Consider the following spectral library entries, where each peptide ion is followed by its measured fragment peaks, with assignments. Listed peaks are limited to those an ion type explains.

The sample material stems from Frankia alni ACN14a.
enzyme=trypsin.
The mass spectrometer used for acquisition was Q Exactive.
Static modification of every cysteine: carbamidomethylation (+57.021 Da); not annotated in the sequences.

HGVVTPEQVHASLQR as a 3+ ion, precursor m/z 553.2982
129.1024	16	int GV-CO
157.0969	9	int GV
158.0923	6	y1-NH3
167.0929	11	a2
173.1281	8	int VT-CO
175.1191	29	y1
195.0877	77	b2
199.1076	8	int TP
199.1439	8	int VV
201.1233	14	int VT
209.1027	7	int HA
227.1024	13	int PE
256.1649	15	int GVV
276.1448	23	b3-H2O
294.1559	33	b3
355.1610	22	int PEQ
356.1991	46	y6^2+
360.6857	7	b7^2+
393.2250	18	b4
405.7305	6	y7^2+
460.7544	7	y8-H2O^2+
461.2491	10	y8-NH3^2+
476.2621	26	b5-H2O
494.2717	35	b5
503.2952	41	y4
542.7786	10	b10^2+
547.2947	17	precursor-H2O^3+
574.3317	79	y5
582.8102	65	y10^2+
633.3357	28	y11^2+
678.3549	6	b13^2+
711.3898	100	y6
720.3693	24	b7
760.9075	9	y14^2+
810.4554	31	y7
830.4145	7	b8-H2O
848.4244	23	b8
929.4900	7	b9-H2O
938.5156	12	y8
947.4966	19	b9
1067.5613	4	y9
1164.6123	44	y10
1265.6504	9	y11
Confidence: confident

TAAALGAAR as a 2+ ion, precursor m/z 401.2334
74.0607	22	a1
86.0971	100	immonium L/I
112.0871	15	immonium R-NH3
145.0973	79	a2
158.0926	12	y1-NH3
173.0924	67	b2
175.1190	70	y1
214.1190	9	int AAA
226.1191	6	b3-H2O
244.1291	27	b3
315.1652	6	b4
374.2151	38	y4
392.2271	21	precursor-H2O^2+
392.7219	19	precursor-NH3^2+
487.2996	26	y5
558.3372	24	y6
629.3746	33	y7
Confidence: confident

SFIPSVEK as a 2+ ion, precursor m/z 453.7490
70.0658	7	immonium P
72.0815	5	immonium V
84.0813	2	immonium K-NH3
86.0970	60	immonium L/I
120.0809	11	immonium F
129.1023	5	y1-H2O
130.0864	2	y1-NH3
147.1127	5	y1
157.0971	2	int PS-CO
167.0814	4	int PS-H2O
183.1483	1	int IP-CO
185.0921	7	int PS
187.1080	1	int SV
201.1239	1	int VE-CO
207.1128	100	a2
211.1443	2	int IP
229.1180	2	int VE
235.1075	53	b2
258.1443	7	y2-H2O
266.1502	8	int PSV-H2O
276.1554	9	y2
280.1575	7	y5^2+
284.1601	7	int PSV
298.1761	1	int IPS
316.1511	1	int SVE
348.1903	1	b3
375.2228	6	y3
413.2030	12	int PSVE
444.2438	2	y4-H2O
462.2563	8	y4
541.2981	5	y5-H2O
559.3084	61	y5
654.3853	2	y6-H2O
672.3933	14	y6
Confidence: confident

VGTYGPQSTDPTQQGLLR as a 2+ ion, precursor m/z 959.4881
136.0759	7	immonium Y
155.0816	2	int GP
157.0971	2	b2
175.1190	9	y1
198.1235	2	int PQ-CO
226.1185	12	int PQ
240.1343	7	b3-H2O
258.1447	9	b3
283.1397	5	int GPQ
288.2027	6	y2
295.1406	2	int PQS-H2O
313.1502	3	int PQS
370.1715	2	int GPQS
379.1614	3	int GTYG
401.2859	2	y3
403.1982	2	b4-H2O
446.2036	2	int YGPQ
458.3081	11	y4
460.2204	5	b5-H2O
529.2251	10	int PQSTD
586.3663	9	y5
685.3311	4	b7-H2O
711.8717	3	y13-H2O^2+
712.3663	5	y13-NH3^2+
714.4282	4	y6
720.8754	23	y13^2+
740.3837	2	y14-H2O^2+
740.8742	2	y14-NH3^2+
815.4767	3	y7
830.9203	3	y15^2+
895.5072	4	y8-NH3
912.5262	100	y8
950.4869	3	precursor-H2O^2+
988.4363	2	b10-H2O
1006.4478	4	b10
1027.5532	24	y9
1128.6018	24	y10
1197.6261	2	y11-H2O
1215.6327	37	y11
1326.6708	5	y12-NH3
1343.6888	5	y12
1440.7450	26	y13
1497.7672	27	y14
Confidence: confident

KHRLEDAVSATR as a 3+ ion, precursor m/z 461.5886
110.0712	3	immonium H
158.0925	5	y1-NH3
175.1191	19	y1
259.1407	6	y2-NH3
276.1653	4	y2
294.1649	2	y6-NH3^2+
324.1834	2	b5-NH3^2+
332.6976	5	b5^2+
347.2053	8	y3
381.2063	4	b6-H2O^2+
381.6980	14	b6-NH3^2+
390.2110	8	b6^2+
418.8909	6	y11^3+
425.7300	15	b7^2+
434.2359	63	y4
455.5823	2	precursor-H2O^3+
455.9143	16	precursor-NH3^3+
475.2655	7	b8^2+
514.2634	2	int RLED
533.3046	16	y5
536.2924	4	int HRLE
559.3013	16	y10^2+
604.3413	21	y6
618.8286	4	y11-H2O^2+
619.3226	10	y11-NH3^2+
627.8313	100	y11^2+
719.3688	8	y7
762.3905	2	b6-NH3
779.4162	5	b6
822.4525	2	a7
833.4234	6	b7-NH3
850.4502	9	b7
961.4897	4	y9
Confidence: confident

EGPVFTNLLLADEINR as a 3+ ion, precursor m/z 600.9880
157.1337	16	int LA-CO
158.0928	10	y1-NH3
169.1335	12	int PV-CO
175.1191	46	y1
185.1279	12	int LA
187.0728	11	b2
197.1290	12	int PV
199.1807	29	int LL-CO
215.1388	15	int EI-CO
216.0981	12	int TN
227.1756	20	int LL
243.1334	9	int EI
266.1149	12	b3-H2O
272.1348	9	y2-NH3
289.1622	12	y2
329.1826	8	int TNL
363.1665	8	int FTN
365.1797	17	b4-H2O
402.2462	36	y3
512.2478	11	b5-H2O
531.2878	42	y4
646.3151	50	y5
672.3689	7	int PVFTNL
717.3527	85	y6
728.3306	14	b7-NH3
745.3501	13	b7
830.4366	100	y7
840.4237	22	b8-H2O
841.4167	19	b8-NH3
858.4446	17	b8
943.5245	22	y8
Confidence: confident